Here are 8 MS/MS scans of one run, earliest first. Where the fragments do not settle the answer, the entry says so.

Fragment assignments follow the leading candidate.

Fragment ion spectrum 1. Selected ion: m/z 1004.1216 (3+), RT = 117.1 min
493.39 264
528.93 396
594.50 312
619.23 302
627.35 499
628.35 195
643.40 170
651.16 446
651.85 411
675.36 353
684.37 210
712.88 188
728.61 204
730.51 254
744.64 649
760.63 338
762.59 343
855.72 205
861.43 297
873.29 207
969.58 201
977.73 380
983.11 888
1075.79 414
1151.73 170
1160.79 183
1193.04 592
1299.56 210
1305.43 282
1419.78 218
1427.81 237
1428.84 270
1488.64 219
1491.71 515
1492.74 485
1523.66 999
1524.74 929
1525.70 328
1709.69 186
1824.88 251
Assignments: no ion series assigned
Best hit: no confident match

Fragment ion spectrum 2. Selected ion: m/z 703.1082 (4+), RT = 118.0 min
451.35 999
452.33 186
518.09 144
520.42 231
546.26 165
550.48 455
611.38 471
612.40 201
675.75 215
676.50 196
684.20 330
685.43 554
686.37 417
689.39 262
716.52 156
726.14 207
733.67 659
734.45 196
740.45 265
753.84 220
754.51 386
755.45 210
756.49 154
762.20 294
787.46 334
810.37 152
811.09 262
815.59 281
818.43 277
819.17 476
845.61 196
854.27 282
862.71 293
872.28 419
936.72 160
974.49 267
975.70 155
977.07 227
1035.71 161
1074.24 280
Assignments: 451.35 [y1], 452.33 [y1 M+1], 611.38 [y2], 612.40 [y2 M+1], 684.20 [b11^2], 733.67 [b12^2], 740.45 [y3], 762.20 [b13^2], 818.43 [b14^2], 1035.71 [b17^2]
Best hit: [TMTpro]-EAHLPPGAM[Oxidation]AAVGLSW[Dioxidation]EEC[Carbamidomethyl]K[TMTpro]
Assignment confidence: very low
Also possible: [TMTpro]-EAHLPP[Oxidation]GAMAAVGLSW[Dioxidation]EEC[Carbamidomethyl]K[TMTpro] - very low
Too few site-determining ions to place the modification firmly.

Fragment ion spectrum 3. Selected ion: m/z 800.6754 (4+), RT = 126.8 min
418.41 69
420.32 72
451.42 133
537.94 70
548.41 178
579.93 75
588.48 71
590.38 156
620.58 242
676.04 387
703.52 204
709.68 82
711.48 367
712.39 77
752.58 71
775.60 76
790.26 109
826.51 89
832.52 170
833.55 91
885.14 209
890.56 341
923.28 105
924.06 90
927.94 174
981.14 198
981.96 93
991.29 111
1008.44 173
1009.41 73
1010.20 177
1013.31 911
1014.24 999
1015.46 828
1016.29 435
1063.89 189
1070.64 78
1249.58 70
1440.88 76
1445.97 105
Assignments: 420.32 [b1], 451.42 [y1], 537.94 [b7^2], 548.41 [y2], 588.48 [b8^2], 590.38 [b3], 620.58 [y5^2], 676.04 [y11^3], 703.52 [b4], 709.68 [y12^3], 790.26 [y14^3], 826.51 [y8^2], 832.52 [b5], 833.55 [b5 M+1], 927.94 [y18^3], 981.14 [b14^2], 1013.31 [y11^2], 1063.89 [y12^2], 1249.58 [y15^2]
Best hit: [TMTpro]-DGLLENQTPEFFQDVC[Carbamidomethyl]K[TMTpro]PK[TMTpro] and a sodium ion in place of a proton (+21.982 Da), position not fixed by the fragments
Assignment confidence: fairly high

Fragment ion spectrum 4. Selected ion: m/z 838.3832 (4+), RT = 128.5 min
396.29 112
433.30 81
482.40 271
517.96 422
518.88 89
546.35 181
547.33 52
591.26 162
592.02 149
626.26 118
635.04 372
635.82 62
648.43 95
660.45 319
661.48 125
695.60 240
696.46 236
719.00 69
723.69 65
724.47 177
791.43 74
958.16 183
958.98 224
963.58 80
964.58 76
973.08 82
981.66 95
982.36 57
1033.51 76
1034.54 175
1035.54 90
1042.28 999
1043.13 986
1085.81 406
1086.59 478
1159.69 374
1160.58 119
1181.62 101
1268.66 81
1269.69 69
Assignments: 396.29 [b5^2], 433.30 [b2], 482.40 [b7^2], 517.96 [b8^2], 546.35 [b3], 547.33 [b3 M+1], 635.04 [b10^2], 648.43 [y5], 660.45 [b4], 661.48 [b4 M+1], 695.60 [y12^2], 719.00 [b12^2], 723.69 [y13^2], 791.43 [b5], 958.16 [y18^2], 963.58 [b7], 981.66 [b18^2], 1034.54 [b8], 1035.54 [b8 M+1], 1042.28 [y20^2], 1085.81 [y21^2], 1181.62 [b9], 1268.66 [b10], 1269.69 [b10 M+1]
Best hit: [TMTpro]-GAINMGDAFSPAPAGN[Deamidated]QGPPPMMGMNMNNR
Assignment confidence: very low
Also possible: [TMTpro]-GAINMGDAFSPAPAGNQGPPPMMGMNMNN[Deamidated]R - very low; [TMTpro]-GAINMGDAFSPAPAGNQGPPPMMGMN[Deamidated]MNNR - very low; [TMTpro]-GAINMGDAFSPAPAGNQ[Deamidated]GPPPMMGMNMNNR - very low
Too few site-determining ions to place the modification firmly.

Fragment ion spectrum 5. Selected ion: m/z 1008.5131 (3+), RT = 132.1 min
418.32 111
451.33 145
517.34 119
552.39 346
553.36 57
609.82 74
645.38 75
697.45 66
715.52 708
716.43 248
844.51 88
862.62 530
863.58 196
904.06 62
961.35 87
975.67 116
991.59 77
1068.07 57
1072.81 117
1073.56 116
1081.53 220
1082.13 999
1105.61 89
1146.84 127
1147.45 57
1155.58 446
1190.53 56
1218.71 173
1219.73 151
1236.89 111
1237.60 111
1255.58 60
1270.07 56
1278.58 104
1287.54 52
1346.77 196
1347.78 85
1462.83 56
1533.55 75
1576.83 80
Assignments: 418.32 [b1], 451.33 [y1], 517.34 [b2], 552.39 [y2], 553.36 [y2 M+1], 645.38 [b3], 697.45 [y3-18], 715.52 [y3], 716.43 [y3 M+1], 844.51 [y4-18], 862.62 [y4], 863.58 [y4 M+1], 961.35 [b13^2], 975.67 [y5], 991.59 [b5], 1072.81 [b15-18^2], 1081.53 [b15^2], 1105.61 [b6], 1218.71 [y7 or b7], 1236.89 [b17^2], 1278.58 [b18-18^2 or b18-17^2], 1346.77 [b8], 1347.78 [b8 M+1]
Best hit: [TMTpro]-IVQQW[Dioxidation]NLQDNDDDQLFYTK[TMTpro]
Assignment confidence: fairly high
Backbone bonds with an ion: 12 of 18
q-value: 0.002

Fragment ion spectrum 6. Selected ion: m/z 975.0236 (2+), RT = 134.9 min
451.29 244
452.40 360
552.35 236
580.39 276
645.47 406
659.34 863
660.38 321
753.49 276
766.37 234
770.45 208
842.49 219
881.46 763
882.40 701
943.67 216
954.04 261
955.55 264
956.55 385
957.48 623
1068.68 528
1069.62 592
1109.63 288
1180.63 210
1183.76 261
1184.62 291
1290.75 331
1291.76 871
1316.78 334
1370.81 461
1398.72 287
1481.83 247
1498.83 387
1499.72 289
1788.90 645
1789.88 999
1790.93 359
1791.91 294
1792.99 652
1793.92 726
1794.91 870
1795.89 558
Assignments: 451.29 [y1], 452.40 [b1], 552.35 [y2 or a2], 580.39 [b2], 753.49 [y3-17], 766.37 [b3], 770.45 [y3], 881.46 [b4], 955.55 [y5], 1068.68 [y6], 1183.76 [y7], 1481.83 [b9-17], 1498.83 [b9], 1499.72 [b9 M+1]
Best hit: [TMTpro]-FQWDLNAW[Dioxidation]TK[TMTpro]
Assignment confidence: fairly high
Backbone bonds with an ion: 7 of 9
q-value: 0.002

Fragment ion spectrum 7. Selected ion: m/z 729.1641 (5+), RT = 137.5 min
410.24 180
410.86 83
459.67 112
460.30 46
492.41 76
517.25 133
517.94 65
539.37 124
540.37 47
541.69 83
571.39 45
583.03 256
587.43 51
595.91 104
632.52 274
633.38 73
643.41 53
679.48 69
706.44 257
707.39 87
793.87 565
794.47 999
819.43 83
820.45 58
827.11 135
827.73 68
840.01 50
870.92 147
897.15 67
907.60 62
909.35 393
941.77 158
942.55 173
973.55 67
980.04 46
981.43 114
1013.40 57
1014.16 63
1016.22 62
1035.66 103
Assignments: 539.37 [y5], 540.37 [y5 M+1], 583.03 [b9^2], 632.52 [b10^2], 706.44 [b5], 707.39 [b5 M+1], 793.87 [y18^3], 819.43 [b6], 827.11 [y19^3], 897.15 [y15^2]
Best hit: [TMTpro]-SGDAAIVDMVPGK[TMTpro]PM[Oxidation]C[Carbamidomethyl]VESFSDYPPLGR + a sodium ion in place of a proton (+21.982 Da) (site open)
Assignment confidence: very low
Also possible: [TMTpro]-SGDAAIVDMVP[Oxidation]GK[TMTpro]PMC[Carbamidomethyl]VESFSDYPPLGR, carrying a sodium ion in place of a proton (+21.982 Da) at an undetermined site - very low
Too few site-determining ions to place the modification firmly.

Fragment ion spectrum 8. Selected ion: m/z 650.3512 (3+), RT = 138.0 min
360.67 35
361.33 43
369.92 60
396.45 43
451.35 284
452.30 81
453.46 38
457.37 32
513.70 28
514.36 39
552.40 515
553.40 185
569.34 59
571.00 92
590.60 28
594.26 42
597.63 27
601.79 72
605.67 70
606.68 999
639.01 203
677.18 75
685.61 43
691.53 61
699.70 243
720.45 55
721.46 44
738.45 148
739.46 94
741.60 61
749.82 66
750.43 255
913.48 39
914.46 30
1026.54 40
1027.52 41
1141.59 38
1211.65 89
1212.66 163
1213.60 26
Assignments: 369.92 [y3^2], 451.35 [y1], 513.70 [b5^2], 552.40 [y2], 553.40 [y2 M+1], 571.00 [b6^2], 606.68 [b7^2], 685.61 [y8^2], 699.70 [b8^2], 720.45 [y3-18], 738.45 [y3], 913.48 [b4], 1026.54 [b5], 1211.65 [b7]
Best hit: [TMTpro]-FQW[Dioxidation]DLNAWTK[TMTpro]
Assignment confidence: fairly high
Backbone bonds with an ion: 7 of 9
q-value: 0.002

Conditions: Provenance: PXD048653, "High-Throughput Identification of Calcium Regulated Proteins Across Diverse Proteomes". The biological material was derived from Homo sapiens. Proteome integral solubility alteration (PISA) thermal stability assays were used to find proteins whose thermostability changes with calcium, across human cell lysate, yeast lysate and mouse mitochondria. In these runs, HEK293T lysates treated with EGTA, calcium, magnesium or calcium plus magnesium were heated over a 42-62 °C gradient, and the soluble fractions were TMTpro-multiplexed and fractionated. Conditions of this sample: strain: HEK293T; material: cell lysate, soluble fraction after heating; treatment: thermal gradient 42-62 °C (PISA); fraction: 3. Enzymatic digestion was performed using trypsin. Setup: Orbitrap Eclipse, CID. Fragments were measured at unit resolution, so match them within 0.5 m/z.